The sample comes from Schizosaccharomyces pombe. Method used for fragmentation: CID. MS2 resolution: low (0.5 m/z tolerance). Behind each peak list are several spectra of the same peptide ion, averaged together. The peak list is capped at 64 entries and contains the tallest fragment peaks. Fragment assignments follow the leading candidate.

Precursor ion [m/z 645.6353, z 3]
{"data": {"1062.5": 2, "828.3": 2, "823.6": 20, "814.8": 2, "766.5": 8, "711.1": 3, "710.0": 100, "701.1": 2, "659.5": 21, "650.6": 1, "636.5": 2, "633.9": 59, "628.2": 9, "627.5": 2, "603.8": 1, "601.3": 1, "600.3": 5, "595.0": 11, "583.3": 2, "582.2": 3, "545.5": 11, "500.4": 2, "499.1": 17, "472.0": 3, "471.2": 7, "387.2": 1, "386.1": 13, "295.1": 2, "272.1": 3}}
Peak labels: 272.1 -> b2-H2O, 386.1 -> b3-H2O, 387.2 -> b3-H2O isotope, 471.2 -> y4-H2O, 499.1 -> b4-H2O, 545.5 -> y9++ or b9-H2O++, 595.0 -> y10++, 600.3 -> b5-H2O, 601.3 -> b5-H2O isotope, 659.5 -> y11++, 701.1 -> y12-H2O++, 710.0 -> y12++, 766.5 -> y13++, 823.6 -> y14++
Candidate: EC(+57.02)NLTEVFNTTHENVK
Assignment confidence: 0.99
Mods: carbamidomethylation on C2
Formula: C81H127N23O30S
Bond coverage: 5 of 15